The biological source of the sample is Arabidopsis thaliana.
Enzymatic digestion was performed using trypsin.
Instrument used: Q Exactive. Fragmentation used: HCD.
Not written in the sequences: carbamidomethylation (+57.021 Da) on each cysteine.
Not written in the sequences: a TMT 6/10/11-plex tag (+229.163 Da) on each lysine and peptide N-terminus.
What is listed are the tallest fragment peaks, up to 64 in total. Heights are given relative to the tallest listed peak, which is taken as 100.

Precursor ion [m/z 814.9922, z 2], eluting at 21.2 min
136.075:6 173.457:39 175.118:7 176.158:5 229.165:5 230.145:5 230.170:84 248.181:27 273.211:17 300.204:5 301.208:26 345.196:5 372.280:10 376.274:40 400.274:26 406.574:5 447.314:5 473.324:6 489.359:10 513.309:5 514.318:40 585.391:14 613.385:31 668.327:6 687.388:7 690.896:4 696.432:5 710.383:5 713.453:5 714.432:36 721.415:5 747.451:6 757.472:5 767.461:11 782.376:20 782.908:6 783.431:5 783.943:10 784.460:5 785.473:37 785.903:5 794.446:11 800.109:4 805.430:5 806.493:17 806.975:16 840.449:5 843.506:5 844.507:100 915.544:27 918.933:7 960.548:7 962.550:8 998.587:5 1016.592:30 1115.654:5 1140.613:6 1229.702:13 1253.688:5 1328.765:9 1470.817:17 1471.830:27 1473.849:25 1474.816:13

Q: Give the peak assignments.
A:
mz,ion
230.170,whole tag
273.211,a1
301.208,b1
372.280,a2
376.274,y1
400.274,b2
489.359,y2
514.318,b3
585.391,a4
613.385,b4
714.432,b5
747.451,y6
757.472,a6
767.461,b6-H2O
785.473,b6
844.507,y7
915.544,y8
998.587,y9-H2O
1016.592,y9
1115.654,y10
1140.613,b11
1229.702,y11
1253.688,b12
1328.765,y12

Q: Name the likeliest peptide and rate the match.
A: AVNVTAPGGGSLK - 0.99

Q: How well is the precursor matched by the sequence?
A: The theoretical m/z is 814.9904, which gives an error of +2.2 ppm.

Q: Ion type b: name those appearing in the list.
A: b1, b2, b3, b4, b5, b6, b11 and b12.

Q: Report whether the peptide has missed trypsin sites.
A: None present.

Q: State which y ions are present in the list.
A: y1, y2, y6, y7, y8, y9, y10, y11 and y12.